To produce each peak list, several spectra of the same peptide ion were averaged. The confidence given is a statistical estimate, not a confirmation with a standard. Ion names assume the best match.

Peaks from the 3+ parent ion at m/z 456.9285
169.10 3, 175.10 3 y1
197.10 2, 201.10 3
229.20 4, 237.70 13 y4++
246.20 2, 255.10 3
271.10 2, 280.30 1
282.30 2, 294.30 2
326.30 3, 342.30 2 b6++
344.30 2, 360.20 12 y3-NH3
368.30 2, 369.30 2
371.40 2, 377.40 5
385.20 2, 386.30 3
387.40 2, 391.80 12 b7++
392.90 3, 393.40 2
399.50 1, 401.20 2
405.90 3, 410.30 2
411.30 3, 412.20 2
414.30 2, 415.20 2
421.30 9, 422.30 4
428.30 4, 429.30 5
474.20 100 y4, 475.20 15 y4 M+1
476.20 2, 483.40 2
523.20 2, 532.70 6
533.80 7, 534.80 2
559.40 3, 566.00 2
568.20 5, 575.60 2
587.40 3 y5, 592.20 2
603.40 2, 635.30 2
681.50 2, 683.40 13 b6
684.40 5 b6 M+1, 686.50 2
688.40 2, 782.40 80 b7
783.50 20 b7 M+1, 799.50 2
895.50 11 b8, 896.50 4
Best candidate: FPLPVEVIPMAR (high, 99%)
Elemental formula: C65H105N15O15S | Calculated monoisotopic mass: 1367.7635 Da | Cleavages seen: 4 of 11 | Taxon: Escherichia coli | Order taken from the database: F1-E6, P9-A11

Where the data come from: Derived from Escherichia coli. The peptide ions were fragmented by CID. Expect fragment mass errors of up to 0.5 m/z.